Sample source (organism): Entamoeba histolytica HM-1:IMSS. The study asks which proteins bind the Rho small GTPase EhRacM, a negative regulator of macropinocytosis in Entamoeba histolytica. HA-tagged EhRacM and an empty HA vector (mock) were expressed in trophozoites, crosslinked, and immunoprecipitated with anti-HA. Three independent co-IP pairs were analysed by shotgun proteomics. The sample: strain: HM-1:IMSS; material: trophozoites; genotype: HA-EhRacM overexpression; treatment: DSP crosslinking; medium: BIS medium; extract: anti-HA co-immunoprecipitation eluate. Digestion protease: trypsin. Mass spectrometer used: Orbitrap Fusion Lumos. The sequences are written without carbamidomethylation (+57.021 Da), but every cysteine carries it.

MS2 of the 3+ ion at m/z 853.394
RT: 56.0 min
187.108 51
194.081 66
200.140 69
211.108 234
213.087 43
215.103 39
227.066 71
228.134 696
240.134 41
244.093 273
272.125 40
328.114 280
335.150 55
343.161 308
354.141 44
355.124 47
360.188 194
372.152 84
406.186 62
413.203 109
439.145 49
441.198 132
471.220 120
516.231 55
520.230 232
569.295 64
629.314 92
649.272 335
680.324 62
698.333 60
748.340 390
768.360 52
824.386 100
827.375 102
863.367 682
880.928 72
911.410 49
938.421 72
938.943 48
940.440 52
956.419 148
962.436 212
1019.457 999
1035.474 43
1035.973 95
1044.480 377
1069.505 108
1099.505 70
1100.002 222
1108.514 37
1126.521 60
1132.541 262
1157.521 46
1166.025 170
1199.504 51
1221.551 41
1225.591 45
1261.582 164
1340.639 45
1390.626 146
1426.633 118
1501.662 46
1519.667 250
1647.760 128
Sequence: VQDQPDDIKEEEIGVDVENACR
ID confidence: near certain, 99%
Other contenders: none close
Formula: C104H168N30O43S | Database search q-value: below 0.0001 | Species: Entamoeba histolytica | Neutral mass: 2557.160 Da
Fragment ions: 335.150 (y2) | 406.186 (y3) | 520.230 (y4) | 649.272 (y5) | 748.340 (y6) | 863.367 (y7) | 962.436 (y8) | 1019.457 (y9) | 1132.541 (y10) | 1261.582 (y11) | 1390.626 (y12) | 1519.667 (y13) | 1647.760 (y14) | 824.386 (y14(2+)) | 880.928 (y15(2+)) | 1044.480 (y18(2+)) | 1108.514 (y19(2+)) | 1166.025 (y20(2+)) | 228.134 (b2) | 343.161 (b3) | 471.220 (b4) | 911.410 (b8) | 1426.633 (b12) | 1501.662 (y13-H2O) | 1035.474 (y18-H2O(2+)) | 1035.973 (y18-NH3(2+)) | 1099.505 (y19-H2O(2+)) | 1100.002 (y19-NH3(2+)) | 1221.551 (y21-NH3(2+)) | 211.108 (b2-NH3) | 200.140 (a2) | 187.108 (internal-VD-CO) | 213.087 (internal-PD) | 215.103 (internal-VD) | 244.093 (internal-QD) | 272.125 (internal-GVD) | 328.114 (internal-PDD) | 372.152 (internal-QDQ) | 441.198 (internal-PDDI) | 516.231 (internal-KEEE) | 569.295 (internal-PDDIK) | 698.333 (internal-PDDIKE)